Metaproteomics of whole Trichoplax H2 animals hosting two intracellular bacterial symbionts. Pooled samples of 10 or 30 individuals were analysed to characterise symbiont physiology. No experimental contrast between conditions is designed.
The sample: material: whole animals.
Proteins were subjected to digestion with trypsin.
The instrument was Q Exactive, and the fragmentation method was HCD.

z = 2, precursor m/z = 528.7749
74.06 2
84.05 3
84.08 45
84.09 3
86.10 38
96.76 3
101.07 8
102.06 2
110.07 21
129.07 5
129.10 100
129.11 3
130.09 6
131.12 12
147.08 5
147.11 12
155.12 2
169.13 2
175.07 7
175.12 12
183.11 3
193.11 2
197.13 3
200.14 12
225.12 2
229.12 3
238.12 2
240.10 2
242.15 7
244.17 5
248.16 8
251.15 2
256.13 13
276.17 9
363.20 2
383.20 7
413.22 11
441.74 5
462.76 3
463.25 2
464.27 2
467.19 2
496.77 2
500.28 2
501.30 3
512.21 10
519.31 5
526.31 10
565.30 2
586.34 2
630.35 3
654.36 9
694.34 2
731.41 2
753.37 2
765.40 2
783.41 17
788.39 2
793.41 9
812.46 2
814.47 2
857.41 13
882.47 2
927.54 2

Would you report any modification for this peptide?
Nope.

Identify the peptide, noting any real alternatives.
SSVEQLHTR, firm, 99%

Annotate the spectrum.
74.06  Imm-T
84.05  Imm-E-H2O
86.10  Imm-L/I
101.07  Imm-Q
102.06  Imm-E
110.07  Imm-H
129.11  Imm-R
147.08  a(2)
175.07  b(2)
175.12  y(1)
256.13  b(3)-H2O
276.17  y(2)
383.20  y(6)-H2O++
413.22  y(3)
441.74  y(7)++
526.31  y(4)
654.36  y(5)
765.40  y(6)-H2O
783.41  y(6)
882.47  y(7)

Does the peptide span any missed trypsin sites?
No site was missed.

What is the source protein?
PDZ domain-containing protein (TRIADDRAFT_52022, B3RLJ3, Trichoplax adhaerens), residues 530 to 538.